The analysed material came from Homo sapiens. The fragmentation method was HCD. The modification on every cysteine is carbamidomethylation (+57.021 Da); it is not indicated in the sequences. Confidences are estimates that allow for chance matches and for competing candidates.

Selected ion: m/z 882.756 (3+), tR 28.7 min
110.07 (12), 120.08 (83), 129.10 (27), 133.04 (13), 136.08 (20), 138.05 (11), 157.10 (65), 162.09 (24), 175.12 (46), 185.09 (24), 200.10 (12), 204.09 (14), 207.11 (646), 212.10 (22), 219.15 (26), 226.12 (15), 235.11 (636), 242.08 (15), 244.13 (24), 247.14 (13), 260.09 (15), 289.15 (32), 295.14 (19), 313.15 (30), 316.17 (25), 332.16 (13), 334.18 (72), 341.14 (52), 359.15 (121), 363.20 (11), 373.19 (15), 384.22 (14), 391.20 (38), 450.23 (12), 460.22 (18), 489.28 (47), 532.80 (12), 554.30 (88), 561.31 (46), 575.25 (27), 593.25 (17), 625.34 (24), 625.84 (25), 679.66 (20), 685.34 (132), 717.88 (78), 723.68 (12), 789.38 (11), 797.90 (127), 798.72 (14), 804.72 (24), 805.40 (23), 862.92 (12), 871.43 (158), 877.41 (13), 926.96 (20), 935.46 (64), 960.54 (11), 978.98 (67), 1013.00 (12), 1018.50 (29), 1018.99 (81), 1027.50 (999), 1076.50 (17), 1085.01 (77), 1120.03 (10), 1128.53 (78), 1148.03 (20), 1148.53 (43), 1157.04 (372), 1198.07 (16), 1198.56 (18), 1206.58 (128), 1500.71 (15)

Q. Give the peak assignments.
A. y1 at 175.12, y5 at 554.30, y7^2 at 384.22, y9^2 at 489.28, y10^2 at 532.80, y11^2 at 561.31, y12^2 at 625.34, y14^2 at 717.88, y15^2 at 797.90, y16^2 at 871.43, y17^2 at 935.46, y18^2 at 978.98, y19^2 at 1027.50, y20^2 at 1085.01, y21^2 at 1128.53, y22^2 at 1157.04, y23^2 at 1206.58, y23^3 at 804.72, b2 at 235.11, b3 at 334.18, b4 at 391.20, b6 at 593.25, y9-NH3 at 960.54, y15-NH3^2 at 789.38, y16-NH3^2 at 862.92, y19-H2O^2 at 1018.50, y19-NH3^2 at 1018.99, y20-NH3^2 at 1076.50, y22-H2O^2 at 1148.03, y22-NH3^2 at 1148.53, y23-NH3^2 at 1198.07, b3-H2O at 316.17, b4-H2O at 373.19, b5-H2O at 460.22, b6-H2O at 575.25, a2 at 207.11, a4 at 363.20, int(VG-CO) at 129.10, int(VG) at 157.10, int(PS) at 185.09, int(FV-CO) at 219.15, int(VGS-H2O) at 226.12, int(GSD-H2O) at 242.08, int(VGS) at 244.13, int(FV) at 247.14, int(GSD) at 260.09, int(PSQ-H2O) at 295.14, int(PSQ) at 313.15, int(VGSD) at 359.15, immonium F at 120.08, immonium C(cam) at 133.04, y12^2 isotope at 625.84

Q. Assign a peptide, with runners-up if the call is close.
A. SFVGSDPSQFCGQQGSPLGRPPGQR 99%